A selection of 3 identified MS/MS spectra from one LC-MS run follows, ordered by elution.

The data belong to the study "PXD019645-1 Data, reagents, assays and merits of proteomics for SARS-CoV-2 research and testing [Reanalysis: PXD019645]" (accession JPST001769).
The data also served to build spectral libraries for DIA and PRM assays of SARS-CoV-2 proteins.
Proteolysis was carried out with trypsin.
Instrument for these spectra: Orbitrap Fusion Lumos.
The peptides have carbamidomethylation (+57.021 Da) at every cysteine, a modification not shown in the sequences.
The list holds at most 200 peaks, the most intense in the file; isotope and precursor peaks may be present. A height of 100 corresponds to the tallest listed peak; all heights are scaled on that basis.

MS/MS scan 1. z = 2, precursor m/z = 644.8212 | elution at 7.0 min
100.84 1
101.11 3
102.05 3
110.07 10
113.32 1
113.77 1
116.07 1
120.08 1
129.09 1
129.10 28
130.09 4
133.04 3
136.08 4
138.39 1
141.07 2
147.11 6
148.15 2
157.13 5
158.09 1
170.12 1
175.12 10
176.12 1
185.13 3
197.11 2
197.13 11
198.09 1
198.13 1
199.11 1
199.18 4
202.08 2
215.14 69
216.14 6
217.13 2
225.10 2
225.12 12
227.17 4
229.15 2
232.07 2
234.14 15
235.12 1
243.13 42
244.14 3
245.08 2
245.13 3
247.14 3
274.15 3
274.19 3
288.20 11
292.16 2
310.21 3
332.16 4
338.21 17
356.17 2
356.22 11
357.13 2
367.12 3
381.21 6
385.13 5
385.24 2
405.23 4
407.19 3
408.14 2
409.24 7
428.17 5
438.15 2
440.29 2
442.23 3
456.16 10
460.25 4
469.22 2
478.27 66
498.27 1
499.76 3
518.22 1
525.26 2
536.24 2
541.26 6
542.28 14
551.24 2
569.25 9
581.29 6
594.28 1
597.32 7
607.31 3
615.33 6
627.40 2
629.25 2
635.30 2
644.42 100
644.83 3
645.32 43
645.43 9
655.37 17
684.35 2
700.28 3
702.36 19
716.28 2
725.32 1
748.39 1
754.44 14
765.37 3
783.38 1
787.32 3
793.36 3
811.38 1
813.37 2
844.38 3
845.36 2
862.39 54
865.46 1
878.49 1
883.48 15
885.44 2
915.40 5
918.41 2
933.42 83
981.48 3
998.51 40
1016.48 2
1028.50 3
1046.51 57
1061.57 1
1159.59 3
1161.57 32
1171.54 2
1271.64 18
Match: ELLACSHPFSK (confident, 99%)
Mods: only the fixed ones
Measured neutral mass: 1287.628 Da
Residues the ladder does not order: none
Assigned peaks: y1 (147.11); y2 (234.14); y3 (381.21); y4 (478.27); y5 (615.33); y6 (702.36); y7 (862.39); y8 (933.42); y9 (1046.51); y10 (1159.59); b2 (243.13); b3 (356.22); b7 (811.38); y1-H2O (129.10); y1-NH3 (130.09); y4-H2O (460.25); y5-H2O (597.32); y6-H2O (684.35); y7-H2O (844.38); y7-NH3 (845.36); y9-H2O (1028.50); b2-H2O (225.12); b3-H2O (338.21); b4-H2O (409.24); b7-H2O (793.36); a1 (102.05); a2 (215.14); a7 (783.38); internal LA-CO (157.13); internal LA (185.13); internal LL-CO (199.18); internal PF-CO (217.13); internal SH (225.10); internal LL (227.17); internal AC (232.07); internal HP (235.12); internal PF (245.13); internal PFS (332.16); internal CSH-H2O (367.12); internal CSH (385.13); internal ACSH (456.16); internal SHPF (469.22); immonium K (101.11); immonium H (110.07); immonium F (120.08); immonium C(cam) (133.04); a2 M+1 (216.14); b2 M+1 (244.14)

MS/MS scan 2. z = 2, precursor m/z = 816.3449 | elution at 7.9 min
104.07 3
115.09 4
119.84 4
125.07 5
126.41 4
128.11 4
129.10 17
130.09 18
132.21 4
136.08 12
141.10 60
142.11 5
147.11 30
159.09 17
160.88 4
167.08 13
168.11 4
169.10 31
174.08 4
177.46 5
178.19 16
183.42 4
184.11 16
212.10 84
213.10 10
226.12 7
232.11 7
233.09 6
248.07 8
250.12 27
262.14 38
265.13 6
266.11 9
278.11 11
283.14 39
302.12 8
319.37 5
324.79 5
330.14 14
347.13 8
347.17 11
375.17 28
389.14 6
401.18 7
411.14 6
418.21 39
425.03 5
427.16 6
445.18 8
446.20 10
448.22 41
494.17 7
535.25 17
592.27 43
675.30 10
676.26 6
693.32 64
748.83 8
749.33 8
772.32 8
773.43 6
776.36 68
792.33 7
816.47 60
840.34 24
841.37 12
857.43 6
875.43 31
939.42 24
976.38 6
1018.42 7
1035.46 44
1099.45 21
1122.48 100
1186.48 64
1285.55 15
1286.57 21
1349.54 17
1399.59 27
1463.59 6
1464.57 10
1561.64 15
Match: APNYSCVM(ox)TGSWDK (confident, 99%)
Mods: oxidation on M8
Measured neutral mass: 1630.675 Da
Residues the ladder does not order: A1-P2
Assigned peaks: y1 (147.11); y2 (262.14); y3 (448.22); y4 (535.25); y5 (592.27); y6 (693.32); y7 (840.34); y8 (939.42); y9 (1099.45); y10 (1186.48); y11 (1349.54); y12 (1463.59); b2 (169.10); b3 (283.14); b4 (446.20); b7 (792.33); y1-H2O (129.10); y1-NH3 (130.09); y7-CH4SO (776.36); y8-CH4SO (875.43); y9-CH4SO (1035.46); y10-CH4SO (1122.48); y11-CH4SO (1285.55); y12-CH4SO (1399.59); y13-NH3^2 (772.32); b3-H2O (265.13); b3-NH3 (266.11); a2 (141.10); a4 (418.21); internal PN-CO (184.11); internal PN (212.10); internal SC (248.07); internal NY-CO (250.12); internal NY (278.11); internal WD (302.12); immonium Y (136.08); immonium W (159.09); a2 M+1 (142.11); internal PN M+1 (213.10)

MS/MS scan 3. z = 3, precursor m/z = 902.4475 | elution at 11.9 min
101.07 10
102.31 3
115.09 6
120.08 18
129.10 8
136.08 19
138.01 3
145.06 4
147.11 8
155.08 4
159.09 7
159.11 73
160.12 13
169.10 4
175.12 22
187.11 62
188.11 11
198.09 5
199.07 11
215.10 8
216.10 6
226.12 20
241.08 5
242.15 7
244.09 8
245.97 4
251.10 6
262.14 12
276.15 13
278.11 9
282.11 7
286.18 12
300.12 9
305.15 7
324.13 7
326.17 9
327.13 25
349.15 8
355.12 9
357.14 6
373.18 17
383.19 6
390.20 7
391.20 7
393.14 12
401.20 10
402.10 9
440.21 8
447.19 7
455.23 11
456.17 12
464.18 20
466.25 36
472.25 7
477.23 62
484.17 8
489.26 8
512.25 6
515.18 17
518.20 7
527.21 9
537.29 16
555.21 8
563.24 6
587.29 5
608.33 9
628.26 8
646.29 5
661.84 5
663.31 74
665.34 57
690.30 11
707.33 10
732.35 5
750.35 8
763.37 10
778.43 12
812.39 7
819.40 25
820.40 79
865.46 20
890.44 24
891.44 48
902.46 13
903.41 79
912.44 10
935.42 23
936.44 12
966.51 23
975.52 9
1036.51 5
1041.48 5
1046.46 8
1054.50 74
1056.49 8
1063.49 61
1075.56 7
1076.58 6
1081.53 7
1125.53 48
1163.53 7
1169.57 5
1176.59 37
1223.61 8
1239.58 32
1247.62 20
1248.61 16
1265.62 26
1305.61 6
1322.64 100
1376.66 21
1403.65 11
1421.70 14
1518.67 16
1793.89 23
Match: GSGSALGGPLDPQFVGPSDTSLGAAPGHR (probable, 90%)
Mods: none
Measured neutral mass: 2704.321 Da
Residues the ladder does not order: G1-S2, G3-D11, P12-F14, P17-S18, P26-H28
Assigned peaks: y1 (175.12); y4 (466.25); y5 (537.29); y6 (608.33); y7 (665.34); y8 (778.43); y9 (865.46); y10 (966.51); y11 (1081.53); y13 (1265.62); y14 (1322.64); y15 (1421.70); y18 (1793.89); b2 (145.06); b11 (912.44); y13-H2O (1247.62); y14-NH3 (1305.61); b6-H2O (455.23); b7-H2O (512.25); internal APG (226.12); internal ALG (242.15); internal PSD-H2O (282.11); internal PSD (300.12); internal PLD (326.17); internal PQF (373.18); internal GPLD (383.19); internal PQFV (472.25); immonium Q (101.07); immonium F (120.08)